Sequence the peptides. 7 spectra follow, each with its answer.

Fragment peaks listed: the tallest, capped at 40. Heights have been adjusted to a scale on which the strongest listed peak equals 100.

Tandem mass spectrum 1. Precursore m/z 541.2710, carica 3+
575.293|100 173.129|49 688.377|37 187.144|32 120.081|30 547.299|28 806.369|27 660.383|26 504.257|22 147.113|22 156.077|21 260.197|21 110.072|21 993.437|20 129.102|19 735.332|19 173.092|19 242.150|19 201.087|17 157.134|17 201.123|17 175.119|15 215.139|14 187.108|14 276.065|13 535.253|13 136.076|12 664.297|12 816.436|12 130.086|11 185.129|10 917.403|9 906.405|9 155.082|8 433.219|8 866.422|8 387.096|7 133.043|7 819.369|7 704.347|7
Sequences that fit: {"RFEAALQAAEC[Carbamidomethyl]DIK": "confident, 99%"}
Modified residues: carbamidomethylation on C11; Theoretical neutral mass: 1620.7930 Da; Bonds covered: 10 of 13; Protein: Protein sly1 homolog (LOC118282112, A0A2H1W8W1)
Peak annotations: 147.11 -> y1; 260.20 -> y2; 535.25 -> y4; 664.30 -> y5; 735.33 -> y6; 806.37 -> y7; 433.22 -> b3; 504.26 -> b4; 575.29 -> b5; 688.38 -> b6; 816.44 -> b7; 129.10 -> y1-H2O; 130.09 -> y1-NH3; 917.40 -> y8-NH3; 547.30 -> a5; 660.38 -> a6; 157.13 -> int. AL-CO; 173.09 -> int. EA-CO; 185.13 -> int. AL; 201.09 -> int. EA; 242.15 -> int. LQ; 276.07 -> int. C[Carbamidomethyl]D; 120.08 -> Imm-F; 133.04 -> Imm-C(cam)

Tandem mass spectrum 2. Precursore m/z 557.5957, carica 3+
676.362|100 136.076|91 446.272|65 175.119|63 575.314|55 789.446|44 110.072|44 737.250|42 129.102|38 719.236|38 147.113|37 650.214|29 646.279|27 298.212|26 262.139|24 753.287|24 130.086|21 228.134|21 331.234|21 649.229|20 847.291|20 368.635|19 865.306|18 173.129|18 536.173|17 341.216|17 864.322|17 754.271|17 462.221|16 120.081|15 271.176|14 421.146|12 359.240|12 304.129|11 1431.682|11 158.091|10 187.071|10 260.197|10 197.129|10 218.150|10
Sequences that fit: {"QN[Deamidated]GHDNSQLTESALR": "fairly confident, 95%"}
Modified residues: deamidation on N2; Theoretical neutral mass: 1669.7656 Da; Bonds covered: 7 of 14
Peak annotations: 175.12 -> y1; 359.24 -> y3; 446.27 -> y4; 575.31 -> y5; 676.36 -> y6; 789.45 -> y7; 754.27 -> b7; 158.09 -> y1-NH3; 271.18 -> y2-NH3; 421.15 -> b4-NH3; 536.17 -> b5-NH3; 649.23 -> b6-H2O; 650.21 -> b6-NH3; 737.25 -> b7-NH3; 368.64 -> b7-H2O²⁺; 864.32 -> b8-H2O; 865.31 -> b8-NH3; 110.07 -> Imm-H

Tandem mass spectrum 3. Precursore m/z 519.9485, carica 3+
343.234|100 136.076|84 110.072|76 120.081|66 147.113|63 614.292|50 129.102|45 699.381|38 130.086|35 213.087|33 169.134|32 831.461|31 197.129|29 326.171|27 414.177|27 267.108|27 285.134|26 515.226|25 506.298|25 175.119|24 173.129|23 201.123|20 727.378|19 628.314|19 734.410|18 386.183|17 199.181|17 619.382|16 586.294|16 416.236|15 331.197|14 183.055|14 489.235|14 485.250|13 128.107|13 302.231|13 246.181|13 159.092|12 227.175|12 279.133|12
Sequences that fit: {"VTFHEIPDLYPVK": "confident, 99%"}
Modified residues: none; Theoretical neutral mass: 1556.8239 Da; Bonds covered: 10 of 12; Protein: SFRICE_035311 (SFRICE_035311, A0A2H1WQL2)
Peak annotations: 147.11 -> y1; 246.18 -> y2; 343.23 -> y3; 506.30 -> y4; 619.38 -> y5; 734.41 -> y6; 831.46 -> y7; 416.24 -> y7²⁺; 201.12 -> b2; 485.25 -> b4; 614.29 -> b5; 727.38 -> b6; 129.10 -> y1-H2O; 130.09 -> y1-NH3; 173.13 -> a2; 699.38 -> a6; 169.13 -> int. PV-CO; 197.13 -> int. PV; 213.09 -> int. PD; 267.11 -> int. HE; 285.13 -> int. FH; 326.17 -> int. IPD; 386.18 -> int. TFH; 414.18 -> int. FHE; 489.24 -> int. PDLY; 515.23 -> int. TFHE; 110.07 -> Imm-H; 120.08 -> Imm-F; 136.08 -> Imm-Y

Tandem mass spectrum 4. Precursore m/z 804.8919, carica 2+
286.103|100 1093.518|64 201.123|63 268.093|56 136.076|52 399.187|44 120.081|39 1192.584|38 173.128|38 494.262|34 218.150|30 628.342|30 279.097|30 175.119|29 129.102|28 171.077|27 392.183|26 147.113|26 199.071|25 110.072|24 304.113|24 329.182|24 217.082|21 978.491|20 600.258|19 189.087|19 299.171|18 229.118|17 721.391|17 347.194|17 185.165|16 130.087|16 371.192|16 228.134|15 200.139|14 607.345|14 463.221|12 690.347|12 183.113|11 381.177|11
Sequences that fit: {"N[Deamidated]TSLVDEQNLFEAK": "confident, 99%"}
Modified residues: deamidation on N1; Theoretical neutral mass: 1607.7679 Da; Bonds covered: 11 of 13
Peak annotations: 147.11 -> y1; 218.15 -> y2; 347.19 -> y3; 494.26 -> y4; 607.35 -> y5; 721.39 -> y6; 978.49 -> y8; 1093.52 -> y9; 1192.58 -> y10; 217.08 -> b2; 304.11 -> b3; 129.10 -> y1-H2O; 130.09 -> y1-NH3; 200.14 -> y2-H2O; 201.12 -> y2-NH3; 329.18 -> y3-H2O; 199.07 -> b2-H2O; 286.10 -> b3-H2O; 399.19 -> b4-H2O; 189.09 -> a2; 228.13 -> int. NL; 120.08 -> Imm-F

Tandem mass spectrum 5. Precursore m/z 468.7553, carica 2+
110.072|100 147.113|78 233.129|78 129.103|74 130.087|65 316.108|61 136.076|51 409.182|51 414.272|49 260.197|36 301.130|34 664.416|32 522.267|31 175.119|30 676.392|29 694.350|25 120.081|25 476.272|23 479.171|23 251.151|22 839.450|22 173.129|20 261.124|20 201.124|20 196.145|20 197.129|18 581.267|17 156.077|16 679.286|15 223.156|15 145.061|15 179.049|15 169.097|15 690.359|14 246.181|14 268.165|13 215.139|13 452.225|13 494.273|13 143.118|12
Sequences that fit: {"PYTVSELK": "confident, 98%"}
Modified residues: none; Theoretical neutral mass: 935.4964 Da; Bonds covered: 5 of 7
Peak annotations: 147.11 -> y1; 260.20 -> y2; 476.27 -> y4; 676.39 -> y6; 839.45 -> y7; 261.12 -> b2; 129.10 -> y1-H2O; 130.09 -> y1-NH3; 233.13 -> a2; 136.08 -> Imm-Y

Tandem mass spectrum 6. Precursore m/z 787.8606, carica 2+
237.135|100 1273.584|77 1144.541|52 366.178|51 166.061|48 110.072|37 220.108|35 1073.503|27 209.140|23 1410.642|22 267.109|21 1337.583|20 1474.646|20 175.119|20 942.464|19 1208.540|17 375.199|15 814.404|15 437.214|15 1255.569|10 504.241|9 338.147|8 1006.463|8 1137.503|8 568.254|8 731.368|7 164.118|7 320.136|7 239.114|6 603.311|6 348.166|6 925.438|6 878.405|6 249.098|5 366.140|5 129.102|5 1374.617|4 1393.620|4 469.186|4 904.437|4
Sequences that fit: {"VHEAMQM[Oxidation]QVEAER isolated at M+1": "confident, 99%"}
Modified residues: oxidation on M7; Theoretical neutral mass: 1572.7025 Da; Bonds covered: 11 of 12
Peak annotations: 175.12 -> y1; 375.20 -> y3; 504.24 -> y4; 603.31 -> y5; 731.37 -> y6; 878.41 -> y7; 1006.46 -> y8; 1137.50 -> y9; 1208.54 -> y10; 1337.58 -> y11; 1474.65 -> y12; 237.14 -> b2; 366.18 -> b3; 437.21 -> b4; 568.25 -> b5; 814.40 -> y7-CH4SO; 942.46 -> y8-CH4SO; 1073.50 -> y9-CH4SO; 1144.54 -> y10-CH4SO; 1273.58 -> y11-CH4SO; 1410.64 -> y12-CH4SO; 348.17 -> b3-H2O; 209.14 -> a2; 239.11 -> int. HE-CO; 249.10 -> int. HE-H2O; 267.11 -> int. HE; 320.14 -> int. HEA-H2O; 338.15 -> int. HEA; 469.19 -> int. HEAM; 110.07 -> Imm-H

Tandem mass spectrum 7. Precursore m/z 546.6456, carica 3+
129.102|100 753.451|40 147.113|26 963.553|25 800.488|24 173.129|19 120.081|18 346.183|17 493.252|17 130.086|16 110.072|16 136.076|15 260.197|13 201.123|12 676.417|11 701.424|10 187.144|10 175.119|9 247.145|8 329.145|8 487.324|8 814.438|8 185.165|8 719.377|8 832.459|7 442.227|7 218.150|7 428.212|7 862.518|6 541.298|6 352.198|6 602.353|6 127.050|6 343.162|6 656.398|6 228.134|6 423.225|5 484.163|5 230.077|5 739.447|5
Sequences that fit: {"LSLNNSQKPPVELAK": "fairly confident, 90%"}
Modified residues: none; Theoretical neutral mass: 1636.9148 Da; Bonds covered: 5 of 14
Peak annotations: 147.11 -> y1; 218.15 -> y2; 656.40 -> y6; 753.45 -> y7; 201.12 -> b2; 129.10 -> y1-H2O; 130.09 -> y1-NH3; 173.13 -> a2; 423.23 -> int. PPVE

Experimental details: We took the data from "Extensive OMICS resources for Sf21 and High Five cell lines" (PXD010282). Species listed for the study: Spodoptera frugiperda and Trichoplusia ni. The digesting enzyme was trypsin. Charge deconvolution was applied to those fragments whose charge was readable.